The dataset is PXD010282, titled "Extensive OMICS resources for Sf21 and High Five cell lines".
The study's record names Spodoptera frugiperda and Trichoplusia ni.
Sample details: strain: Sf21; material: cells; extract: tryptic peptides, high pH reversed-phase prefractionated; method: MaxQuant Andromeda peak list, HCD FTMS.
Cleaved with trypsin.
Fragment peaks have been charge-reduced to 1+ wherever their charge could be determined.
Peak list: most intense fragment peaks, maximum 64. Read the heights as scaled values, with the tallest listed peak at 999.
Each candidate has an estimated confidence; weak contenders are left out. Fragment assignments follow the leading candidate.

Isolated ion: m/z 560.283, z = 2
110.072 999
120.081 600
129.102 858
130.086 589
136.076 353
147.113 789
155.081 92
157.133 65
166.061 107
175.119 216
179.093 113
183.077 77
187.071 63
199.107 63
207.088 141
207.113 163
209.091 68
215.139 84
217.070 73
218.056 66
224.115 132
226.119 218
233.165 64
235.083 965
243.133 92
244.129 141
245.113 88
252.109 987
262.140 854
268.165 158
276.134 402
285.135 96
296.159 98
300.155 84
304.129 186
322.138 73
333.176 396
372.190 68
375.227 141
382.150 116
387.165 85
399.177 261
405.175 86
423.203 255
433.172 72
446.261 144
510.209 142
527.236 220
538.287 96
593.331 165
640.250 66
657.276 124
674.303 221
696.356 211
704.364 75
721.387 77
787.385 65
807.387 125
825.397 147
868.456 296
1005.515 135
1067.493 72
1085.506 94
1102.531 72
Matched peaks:
147.113: y1 +K
262.140: y2 +D
333.176: y3 +A
446.261: y4 +L
593.331: y5 +F
721.387: y6 +Q
868.456: y7 +F
1005.515: y8 +H
252.109: b2 +NH
399.177: b3 +F
527.236: b4 +Q
674.303: b5 +F
787.385: b6 +L
129.102: y1-H2O
130.086: y1-NH3
244.129: y2-H2O
245.113: y2-NH3
704.364: y6-NH3
235.083: b2-NH3
382.150: b3-NH3
510.209: b4-NH3
657.276: b5-NH3
224.115: a2
187.071: int(AD)
276.134: int(FQ)
285.135: int(HF)
300.155: int(LAD)
423.203: int(FQF)
110.072: imm(H)
120.081: imm(F)
Proposed peptide: NHFQFLADK, probability 99%
Modifications: none
Monoisotopic mass: 1118.5509 Da
Explained intensity: 73%
Backbone bonds with an ion: 8 of 8
Protein: Scavenger receptor class B member 1 (LOC118280286, A0A9R0DJ25)
Position in protein: 190-198
Measured neutral mass: 1118.551 Da
Residues the ladder does not order: none